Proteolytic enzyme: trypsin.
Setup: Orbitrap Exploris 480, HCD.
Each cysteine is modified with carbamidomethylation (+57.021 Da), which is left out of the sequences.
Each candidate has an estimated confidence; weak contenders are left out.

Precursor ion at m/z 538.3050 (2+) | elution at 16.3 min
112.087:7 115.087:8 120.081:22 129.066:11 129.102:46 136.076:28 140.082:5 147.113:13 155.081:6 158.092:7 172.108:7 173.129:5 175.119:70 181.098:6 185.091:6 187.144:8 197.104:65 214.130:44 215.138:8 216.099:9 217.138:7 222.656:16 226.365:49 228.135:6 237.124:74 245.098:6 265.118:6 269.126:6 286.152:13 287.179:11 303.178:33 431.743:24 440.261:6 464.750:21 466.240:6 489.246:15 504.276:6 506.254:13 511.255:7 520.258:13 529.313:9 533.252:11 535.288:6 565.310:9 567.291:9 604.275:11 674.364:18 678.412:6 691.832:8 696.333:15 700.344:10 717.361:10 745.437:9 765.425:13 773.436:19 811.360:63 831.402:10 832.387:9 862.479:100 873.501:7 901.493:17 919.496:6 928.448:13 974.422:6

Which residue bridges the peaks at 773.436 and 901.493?
Here the gap is 128.057, a match for glutamine (Q) with its residue mass of 128.059.

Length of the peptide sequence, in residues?
Number of residues: 9.

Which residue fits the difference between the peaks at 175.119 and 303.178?
The residue mass of glutamine (Q) is 128.059, which matches the gap of 128.059.

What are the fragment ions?
y7 862.479; y1 175.119; b2-NH3 197.104; b2 214.130; y2 303.178; Imm-Y 136.076; y7^2+ 431.743; b7 773.436; b6 674.364; b8 901.493; y6 765.425; y2-NH3 286.152; y4 565.310; a7 745.437; y1-NH3 158.092; a8 873.501; Imm-R-NH3 112.087; int VQ 228.135; int PS 185.091

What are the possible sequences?
GRPSLYVQR
How sure: almost certain, 99%
Another precursor seems to contribute: TYDETYQR/2 at m/z 538.24, with b2 265.118; y3 466.240; y4 567.291; y5 696.333; y6 811.360; y7 974.422